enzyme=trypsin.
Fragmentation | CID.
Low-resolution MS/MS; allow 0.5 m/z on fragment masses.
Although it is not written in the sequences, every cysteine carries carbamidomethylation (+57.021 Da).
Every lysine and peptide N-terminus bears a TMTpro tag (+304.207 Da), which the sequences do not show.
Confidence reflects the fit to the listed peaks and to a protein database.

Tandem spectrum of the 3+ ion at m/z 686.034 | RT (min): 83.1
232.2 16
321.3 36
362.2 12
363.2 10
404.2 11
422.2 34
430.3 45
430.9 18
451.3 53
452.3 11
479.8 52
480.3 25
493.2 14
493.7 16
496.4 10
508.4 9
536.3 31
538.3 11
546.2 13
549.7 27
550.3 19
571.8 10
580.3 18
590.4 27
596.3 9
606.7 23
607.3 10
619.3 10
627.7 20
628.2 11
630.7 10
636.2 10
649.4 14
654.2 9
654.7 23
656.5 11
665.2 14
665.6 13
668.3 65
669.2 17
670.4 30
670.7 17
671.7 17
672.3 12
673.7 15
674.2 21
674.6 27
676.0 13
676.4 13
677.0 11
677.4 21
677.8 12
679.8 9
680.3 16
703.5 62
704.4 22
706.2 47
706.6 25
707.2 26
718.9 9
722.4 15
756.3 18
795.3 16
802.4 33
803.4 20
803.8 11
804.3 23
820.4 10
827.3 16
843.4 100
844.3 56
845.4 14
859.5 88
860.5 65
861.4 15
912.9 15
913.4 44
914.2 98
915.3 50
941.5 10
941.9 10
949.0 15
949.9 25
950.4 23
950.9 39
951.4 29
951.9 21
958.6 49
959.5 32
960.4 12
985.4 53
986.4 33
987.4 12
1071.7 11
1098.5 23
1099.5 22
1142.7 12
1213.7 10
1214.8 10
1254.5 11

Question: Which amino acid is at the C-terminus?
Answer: R (arginine).

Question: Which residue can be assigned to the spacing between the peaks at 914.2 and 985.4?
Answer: For a gap of 71.2, the match is alanine (A), with residue mass 71.0.

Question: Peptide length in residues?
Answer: Residues: 17.

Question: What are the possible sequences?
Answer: VGELVGVLAAHCQGEGR
Confidence: 0.99
Also possible: none close

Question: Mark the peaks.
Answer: y2 = 232.2; y5 = 546.2; y6 = 706.2; y7 = 843.4; y7(2+) = 422.2; y8 = 914.2; y9 = 985.4; y9(2+) = 493.7; y10 = 1098.5; y10(2+) = 549.7; y12 = 1254.5; y13(2+) = 677.4; b1 = 404.2; b3 = 590.4; b4 = 703.5; b5 = 802.4; b6 = 859.5; b7 = 958.6; b8 = 1071.7; b8(2+) = 536.3; b9 = 1142.7; b9(2+) = 571.8; b10 = 1213.7; b10(2+) = 607.3; b11(2+) = 676.4; b13(2+) = 820.4; b15(2+) = 913.4; b16(2+) = 941.5; precursor-H2O(3+) = 680.3; b4 iso1 = 704.4; b5 iso1 = 803.4; y7 iso1 = 844.3; y8 iso1 = 915.3; b7 iso1 = 959.5; y9 iso1 = 986.4; b10 iso1 = 1214.8

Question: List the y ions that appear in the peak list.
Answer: y2, y5, y6, y7, y8, y9, y10, y12 and y13.

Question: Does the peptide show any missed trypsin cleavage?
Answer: Missed sites: 0.